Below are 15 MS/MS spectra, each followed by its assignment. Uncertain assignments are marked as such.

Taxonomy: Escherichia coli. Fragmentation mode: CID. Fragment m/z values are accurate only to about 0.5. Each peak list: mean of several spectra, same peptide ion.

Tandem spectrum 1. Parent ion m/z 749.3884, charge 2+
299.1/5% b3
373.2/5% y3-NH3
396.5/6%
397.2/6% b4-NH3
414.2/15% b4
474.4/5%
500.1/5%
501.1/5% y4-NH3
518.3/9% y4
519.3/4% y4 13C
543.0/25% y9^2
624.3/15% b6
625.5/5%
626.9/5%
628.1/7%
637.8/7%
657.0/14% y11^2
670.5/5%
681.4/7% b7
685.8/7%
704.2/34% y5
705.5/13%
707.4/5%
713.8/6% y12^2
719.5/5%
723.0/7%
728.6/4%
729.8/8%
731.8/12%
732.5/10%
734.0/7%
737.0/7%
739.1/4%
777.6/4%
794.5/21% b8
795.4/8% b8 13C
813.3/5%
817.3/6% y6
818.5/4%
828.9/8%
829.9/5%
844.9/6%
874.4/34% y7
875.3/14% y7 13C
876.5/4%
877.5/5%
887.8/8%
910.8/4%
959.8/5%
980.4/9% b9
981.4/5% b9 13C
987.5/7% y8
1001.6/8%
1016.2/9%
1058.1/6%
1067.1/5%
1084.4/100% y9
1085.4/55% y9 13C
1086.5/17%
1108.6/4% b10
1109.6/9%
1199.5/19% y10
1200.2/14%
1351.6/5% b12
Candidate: ANLDPLGLWQQDK 99%
Monoisotopic mass: 1496.7623 Da

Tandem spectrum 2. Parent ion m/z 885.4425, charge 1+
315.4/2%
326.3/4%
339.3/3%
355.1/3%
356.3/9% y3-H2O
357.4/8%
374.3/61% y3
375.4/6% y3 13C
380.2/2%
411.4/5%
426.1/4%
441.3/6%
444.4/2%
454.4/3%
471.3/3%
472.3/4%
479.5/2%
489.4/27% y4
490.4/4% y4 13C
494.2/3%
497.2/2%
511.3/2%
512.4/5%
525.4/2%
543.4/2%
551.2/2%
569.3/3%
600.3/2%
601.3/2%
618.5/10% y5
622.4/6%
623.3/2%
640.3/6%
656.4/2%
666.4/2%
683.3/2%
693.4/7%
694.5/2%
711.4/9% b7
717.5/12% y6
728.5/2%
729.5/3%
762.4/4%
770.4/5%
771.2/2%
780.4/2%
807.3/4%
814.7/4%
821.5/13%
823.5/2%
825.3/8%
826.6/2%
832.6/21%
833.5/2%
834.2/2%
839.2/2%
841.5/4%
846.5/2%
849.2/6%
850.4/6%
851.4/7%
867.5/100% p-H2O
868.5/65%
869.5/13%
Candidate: APVEDQAR 99%
Monoisotopic mass: 884.4352 Da

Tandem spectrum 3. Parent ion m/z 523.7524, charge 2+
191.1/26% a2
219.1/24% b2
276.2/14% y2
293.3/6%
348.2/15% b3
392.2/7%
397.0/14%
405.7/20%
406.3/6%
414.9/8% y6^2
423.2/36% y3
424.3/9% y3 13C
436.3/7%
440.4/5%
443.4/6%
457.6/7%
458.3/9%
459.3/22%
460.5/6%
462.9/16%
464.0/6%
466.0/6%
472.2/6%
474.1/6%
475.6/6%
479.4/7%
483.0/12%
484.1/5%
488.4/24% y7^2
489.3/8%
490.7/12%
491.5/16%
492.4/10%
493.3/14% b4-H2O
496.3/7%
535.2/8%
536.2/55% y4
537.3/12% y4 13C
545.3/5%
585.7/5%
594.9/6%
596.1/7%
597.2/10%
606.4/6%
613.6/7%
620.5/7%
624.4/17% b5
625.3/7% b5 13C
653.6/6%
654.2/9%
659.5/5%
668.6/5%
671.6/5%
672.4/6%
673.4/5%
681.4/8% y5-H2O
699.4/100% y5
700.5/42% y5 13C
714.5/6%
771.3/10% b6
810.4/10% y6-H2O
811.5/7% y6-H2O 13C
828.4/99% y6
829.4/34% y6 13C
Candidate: AFEYLM(ox)TR 99%
Monoisotopic mass: 1045.4903 Da

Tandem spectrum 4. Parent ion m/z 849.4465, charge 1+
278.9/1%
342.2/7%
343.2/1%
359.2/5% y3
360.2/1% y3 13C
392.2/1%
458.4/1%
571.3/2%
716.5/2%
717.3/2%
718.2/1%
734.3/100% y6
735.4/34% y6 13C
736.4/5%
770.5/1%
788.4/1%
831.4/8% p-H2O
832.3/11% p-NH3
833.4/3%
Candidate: DYLVPSR 98%
Monoisotopic mass: 848.4392 Da

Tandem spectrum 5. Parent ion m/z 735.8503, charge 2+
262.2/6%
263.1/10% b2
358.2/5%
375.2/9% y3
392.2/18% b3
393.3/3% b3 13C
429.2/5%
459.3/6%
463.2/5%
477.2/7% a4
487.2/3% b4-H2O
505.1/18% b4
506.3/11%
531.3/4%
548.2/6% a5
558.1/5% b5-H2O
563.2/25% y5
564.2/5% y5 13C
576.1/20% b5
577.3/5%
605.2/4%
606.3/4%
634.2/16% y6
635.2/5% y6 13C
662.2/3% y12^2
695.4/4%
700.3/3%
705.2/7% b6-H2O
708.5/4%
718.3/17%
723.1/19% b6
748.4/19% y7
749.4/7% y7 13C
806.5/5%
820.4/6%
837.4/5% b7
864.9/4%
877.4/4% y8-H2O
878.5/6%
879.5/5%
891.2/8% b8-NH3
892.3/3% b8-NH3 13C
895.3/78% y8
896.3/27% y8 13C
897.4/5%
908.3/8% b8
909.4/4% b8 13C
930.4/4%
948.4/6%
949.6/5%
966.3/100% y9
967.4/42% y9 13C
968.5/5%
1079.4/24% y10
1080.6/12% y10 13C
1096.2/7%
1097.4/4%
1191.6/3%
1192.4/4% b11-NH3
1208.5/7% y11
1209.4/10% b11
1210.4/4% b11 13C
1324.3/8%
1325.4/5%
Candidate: FDEIAFNAGMLDK 99%
Monoisotopic mass: 1469.6861 Da

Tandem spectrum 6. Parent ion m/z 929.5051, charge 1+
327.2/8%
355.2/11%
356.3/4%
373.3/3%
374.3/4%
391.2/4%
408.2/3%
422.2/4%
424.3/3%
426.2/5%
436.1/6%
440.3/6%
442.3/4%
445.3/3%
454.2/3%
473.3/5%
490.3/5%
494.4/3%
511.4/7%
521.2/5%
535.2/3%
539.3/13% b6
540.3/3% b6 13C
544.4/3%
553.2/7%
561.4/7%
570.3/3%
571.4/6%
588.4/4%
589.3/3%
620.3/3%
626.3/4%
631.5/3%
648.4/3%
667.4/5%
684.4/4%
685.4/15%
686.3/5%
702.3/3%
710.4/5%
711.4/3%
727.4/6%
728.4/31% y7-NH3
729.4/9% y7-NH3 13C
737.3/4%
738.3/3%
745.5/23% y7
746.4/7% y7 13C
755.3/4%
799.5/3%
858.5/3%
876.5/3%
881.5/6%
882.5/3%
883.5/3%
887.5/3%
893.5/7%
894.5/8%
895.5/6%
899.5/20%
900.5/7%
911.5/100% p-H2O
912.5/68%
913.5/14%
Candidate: ALPSAVSER 99%
Monoisotopic mass: 928.4978 Da

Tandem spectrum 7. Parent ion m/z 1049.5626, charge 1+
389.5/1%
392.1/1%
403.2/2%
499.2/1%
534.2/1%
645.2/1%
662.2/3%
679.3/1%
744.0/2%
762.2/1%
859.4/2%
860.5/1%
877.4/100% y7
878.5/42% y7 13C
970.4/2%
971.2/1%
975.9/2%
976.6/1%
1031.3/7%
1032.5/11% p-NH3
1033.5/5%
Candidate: GDVVYLDLR 99%
Monoisotopic mass: 1048.5553 Da

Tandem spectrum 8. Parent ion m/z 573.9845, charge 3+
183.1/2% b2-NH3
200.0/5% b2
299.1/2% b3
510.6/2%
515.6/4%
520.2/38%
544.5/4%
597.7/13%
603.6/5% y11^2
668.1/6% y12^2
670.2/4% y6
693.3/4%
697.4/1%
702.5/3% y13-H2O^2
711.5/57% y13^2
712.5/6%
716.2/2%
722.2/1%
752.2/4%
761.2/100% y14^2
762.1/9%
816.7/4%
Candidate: AQVSEADVIHLKPGQK 90%
Monoisotopic mass: 1718.9315 Da

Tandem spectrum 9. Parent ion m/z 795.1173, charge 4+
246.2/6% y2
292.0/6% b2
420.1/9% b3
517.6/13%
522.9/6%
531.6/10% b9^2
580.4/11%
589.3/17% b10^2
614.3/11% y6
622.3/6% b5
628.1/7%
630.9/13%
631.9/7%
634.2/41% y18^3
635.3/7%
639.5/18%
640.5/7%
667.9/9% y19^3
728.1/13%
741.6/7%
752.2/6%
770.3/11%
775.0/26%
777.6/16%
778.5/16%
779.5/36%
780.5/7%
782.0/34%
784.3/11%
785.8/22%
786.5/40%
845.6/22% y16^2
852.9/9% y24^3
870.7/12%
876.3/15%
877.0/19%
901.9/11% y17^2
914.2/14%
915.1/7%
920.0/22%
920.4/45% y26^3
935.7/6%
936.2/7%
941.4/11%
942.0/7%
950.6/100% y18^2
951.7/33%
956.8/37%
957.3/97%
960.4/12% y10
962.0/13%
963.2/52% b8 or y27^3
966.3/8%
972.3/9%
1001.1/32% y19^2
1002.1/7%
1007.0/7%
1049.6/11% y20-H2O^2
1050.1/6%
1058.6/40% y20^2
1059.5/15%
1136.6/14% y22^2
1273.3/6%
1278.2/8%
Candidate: C(cam)MKMAM(ox)HGVDTPIDYLNSHGTSTPVGDVK 55%; or C(cam)MKM(ox)AMHGVDTPIDYLNSHGTSTPVGDVK 30%; or C(cam)M(ox)KMAMHGVDTPIDYLNSHGTSTPVGDVK 10%
The peaks do not settle the modification site.

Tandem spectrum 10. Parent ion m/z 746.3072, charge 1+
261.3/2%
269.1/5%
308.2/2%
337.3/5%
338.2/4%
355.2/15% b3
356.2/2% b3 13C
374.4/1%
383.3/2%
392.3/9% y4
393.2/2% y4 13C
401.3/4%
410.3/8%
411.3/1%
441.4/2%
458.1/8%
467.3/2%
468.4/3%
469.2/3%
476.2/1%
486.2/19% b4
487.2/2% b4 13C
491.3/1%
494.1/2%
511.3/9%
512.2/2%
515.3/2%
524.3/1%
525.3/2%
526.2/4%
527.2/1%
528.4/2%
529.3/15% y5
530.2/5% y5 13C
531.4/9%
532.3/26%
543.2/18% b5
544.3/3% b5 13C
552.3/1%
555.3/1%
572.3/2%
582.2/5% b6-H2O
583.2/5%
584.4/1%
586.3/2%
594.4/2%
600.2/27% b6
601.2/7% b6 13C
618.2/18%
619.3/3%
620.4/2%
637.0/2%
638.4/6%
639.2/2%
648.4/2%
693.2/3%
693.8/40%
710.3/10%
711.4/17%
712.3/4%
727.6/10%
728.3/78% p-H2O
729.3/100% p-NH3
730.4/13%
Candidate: C(cam)GHMGGK 99%
Monoisotopic mass: 745.3000 Da

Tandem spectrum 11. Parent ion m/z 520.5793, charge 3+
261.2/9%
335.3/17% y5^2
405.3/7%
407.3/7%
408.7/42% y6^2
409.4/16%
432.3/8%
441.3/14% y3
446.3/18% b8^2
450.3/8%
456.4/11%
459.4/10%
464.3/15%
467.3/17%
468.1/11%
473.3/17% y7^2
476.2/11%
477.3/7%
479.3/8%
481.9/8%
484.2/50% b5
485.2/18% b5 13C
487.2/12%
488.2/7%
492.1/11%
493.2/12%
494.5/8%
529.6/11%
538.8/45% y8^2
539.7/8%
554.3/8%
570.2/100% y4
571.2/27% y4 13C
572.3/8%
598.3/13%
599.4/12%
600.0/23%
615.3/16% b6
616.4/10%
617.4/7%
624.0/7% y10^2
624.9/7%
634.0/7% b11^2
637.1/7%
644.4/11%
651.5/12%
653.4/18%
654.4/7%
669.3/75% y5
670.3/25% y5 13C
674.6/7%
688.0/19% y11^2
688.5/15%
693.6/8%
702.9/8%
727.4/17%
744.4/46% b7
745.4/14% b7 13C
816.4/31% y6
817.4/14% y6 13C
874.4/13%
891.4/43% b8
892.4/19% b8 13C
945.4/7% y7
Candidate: ANQGIMEFVEM(ox)FK 99%
Monoisotopic mass: 1558.7160 Da

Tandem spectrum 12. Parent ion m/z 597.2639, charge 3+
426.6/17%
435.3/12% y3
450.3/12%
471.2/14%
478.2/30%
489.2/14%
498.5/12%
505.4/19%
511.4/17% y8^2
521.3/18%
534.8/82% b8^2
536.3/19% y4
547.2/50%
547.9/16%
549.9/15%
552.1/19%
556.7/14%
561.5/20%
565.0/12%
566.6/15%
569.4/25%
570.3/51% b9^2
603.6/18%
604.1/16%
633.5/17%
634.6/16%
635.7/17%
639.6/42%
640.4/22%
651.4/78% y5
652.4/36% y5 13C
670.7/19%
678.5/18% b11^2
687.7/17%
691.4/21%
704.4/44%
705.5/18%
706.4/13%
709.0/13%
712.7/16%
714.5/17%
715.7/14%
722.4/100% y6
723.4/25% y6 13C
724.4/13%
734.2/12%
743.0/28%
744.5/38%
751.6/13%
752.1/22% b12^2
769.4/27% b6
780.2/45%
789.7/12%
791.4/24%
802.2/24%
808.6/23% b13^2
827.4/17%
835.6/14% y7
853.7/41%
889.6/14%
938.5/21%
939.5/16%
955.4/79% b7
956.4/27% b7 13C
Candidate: DM(ox)DYVEWLADTM(ox)IR 99%
Monoisotopic mass: 1788.7699 Da

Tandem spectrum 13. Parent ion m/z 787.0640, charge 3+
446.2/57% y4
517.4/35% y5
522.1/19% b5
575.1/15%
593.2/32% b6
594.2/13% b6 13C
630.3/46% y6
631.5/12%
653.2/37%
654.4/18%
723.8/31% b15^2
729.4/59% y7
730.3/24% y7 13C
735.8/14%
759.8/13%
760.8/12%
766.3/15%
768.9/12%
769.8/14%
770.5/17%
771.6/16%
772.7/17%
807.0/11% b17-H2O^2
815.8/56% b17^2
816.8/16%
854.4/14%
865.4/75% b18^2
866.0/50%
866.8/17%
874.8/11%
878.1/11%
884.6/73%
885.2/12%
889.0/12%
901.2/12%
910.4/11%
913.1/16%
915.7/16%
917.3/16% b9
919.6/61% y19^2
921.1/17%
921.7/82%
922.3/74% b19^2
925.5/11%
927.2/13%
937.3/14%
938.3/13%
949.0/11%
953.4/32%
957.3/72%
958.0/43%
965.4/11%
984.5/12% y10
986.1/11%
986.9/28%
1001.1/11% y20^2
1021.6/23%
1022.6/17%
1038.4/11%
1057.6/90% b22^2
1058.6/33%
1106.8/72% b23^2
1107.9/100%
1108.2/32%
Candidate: DEGGYAPNLGSNAEALAVIAEAVK 90%
Monoisotopic mass: 2358.1703 Da

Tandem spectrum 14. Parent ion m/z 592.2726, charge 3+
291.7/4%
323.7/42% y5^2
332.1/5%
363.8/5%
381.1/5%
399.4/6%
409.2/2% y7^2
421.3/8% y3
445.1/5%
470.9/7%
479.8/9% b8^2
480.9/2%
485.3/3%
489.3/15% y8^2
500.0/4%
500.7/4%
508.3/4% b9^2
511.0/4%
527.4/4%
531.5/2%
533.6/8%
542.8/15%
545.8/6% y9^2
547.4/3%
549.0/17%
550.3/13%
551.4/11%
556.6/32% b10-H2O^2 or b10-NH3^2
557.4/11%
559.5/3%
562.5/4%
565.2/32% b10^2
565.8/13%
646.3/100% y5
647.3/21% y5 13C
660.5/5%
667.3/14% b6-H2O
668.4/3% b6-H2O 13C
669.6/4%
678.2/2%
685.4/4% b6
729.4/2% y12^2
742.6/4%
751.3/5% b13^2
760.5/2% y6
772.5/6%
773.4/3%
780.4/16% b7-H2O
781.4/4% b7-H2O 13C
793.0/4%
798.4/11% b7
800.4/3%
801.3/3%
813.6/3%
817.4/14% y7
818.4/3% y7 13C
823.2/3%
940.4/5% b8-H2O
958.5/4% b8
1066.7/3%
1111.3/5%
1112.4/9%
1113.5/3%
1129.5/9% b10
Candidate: ETSHVMLC(cam)GNPQM(ox)VR 99%
Monoisotopic mass: 1773.7960 Da

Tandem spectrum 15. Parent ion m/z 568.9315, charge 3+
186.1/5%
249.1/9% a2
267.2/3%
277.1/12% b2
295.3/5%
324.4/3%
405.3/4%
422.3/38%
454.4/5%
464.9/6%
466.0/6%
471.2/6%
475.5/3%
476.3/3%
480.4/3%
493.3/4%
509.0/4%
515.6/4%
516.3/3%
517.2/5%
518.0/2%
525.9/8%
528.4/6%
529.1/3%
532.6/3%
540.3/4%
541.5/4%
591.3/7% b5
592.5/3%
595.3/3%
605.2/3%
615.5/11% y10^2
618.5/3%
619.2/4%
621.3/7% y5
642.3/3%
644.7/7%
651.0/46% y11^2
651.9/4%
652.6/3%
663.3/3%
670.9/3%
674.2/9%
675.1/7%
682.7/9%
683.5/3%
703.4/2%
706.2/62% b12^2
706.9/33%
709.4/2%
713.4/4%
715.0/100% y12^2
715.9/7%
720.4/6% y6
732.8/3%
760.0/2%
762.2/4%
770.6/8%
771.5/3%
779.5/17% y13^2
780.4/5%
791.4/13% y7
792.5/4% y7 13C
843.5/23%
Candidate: FEQADWHAVQQAM(ox)K 99%
Monoisotopic mass: 1703.7726 Da